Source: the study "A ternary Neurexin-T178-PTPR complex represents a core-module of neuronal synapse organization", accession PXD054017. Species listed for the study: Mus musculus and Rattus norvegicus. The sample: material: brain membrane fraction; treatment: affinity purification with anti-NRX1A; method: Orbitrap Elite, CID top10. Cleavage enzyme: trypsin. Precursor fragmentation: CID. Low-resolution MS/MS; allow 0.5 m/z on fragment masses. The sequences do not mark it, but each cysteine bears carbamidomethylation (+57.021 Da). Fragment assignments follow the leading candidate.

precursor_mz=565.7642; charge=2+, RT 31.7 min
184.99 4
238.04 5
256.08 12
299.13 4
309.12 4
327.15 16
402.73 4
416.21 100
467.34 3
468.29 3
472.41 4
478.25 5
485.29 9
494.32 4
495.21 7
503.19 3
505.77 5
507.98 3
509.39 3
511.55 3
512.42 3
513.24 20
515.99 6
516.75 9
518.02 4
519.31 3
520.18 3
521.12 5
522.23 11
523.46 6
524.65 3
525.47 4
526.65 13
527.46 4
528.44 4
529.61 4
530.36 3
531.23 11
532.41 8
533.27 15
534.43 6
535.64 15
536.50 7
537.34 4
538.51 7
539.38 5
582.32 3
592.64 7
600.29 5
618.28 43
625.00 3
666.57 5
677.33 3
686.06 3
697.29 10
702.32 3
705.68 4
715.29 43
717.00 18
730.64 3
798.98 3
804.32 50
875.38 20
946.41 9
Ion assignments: b2 184.99 | b3-H2O 238.04 | b3 256.08 | a4 299.13 | b4-H2O 309.12 | b4 327.15 | y4 416.21 | a5 485.29 | b5-H2O 495.21 | b5 513.24 | y10²⁺ 522.23 | y5 531.23 | b6-H2O 582.32 | y6 618.28 | b7-H2O 697.29 | b7 715.29 | y7 804.32 | y8 875.38 | y9 946.41
Likeliest peptide: SPAAWSDPGSR, 0.99
Modifications: none; Monoisotopic mass: 1129.5152 Da; Error: -1.2 ppm; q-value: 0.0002; Observed mass: 1129.514 Da; Order not shown by the fragments: P8-R11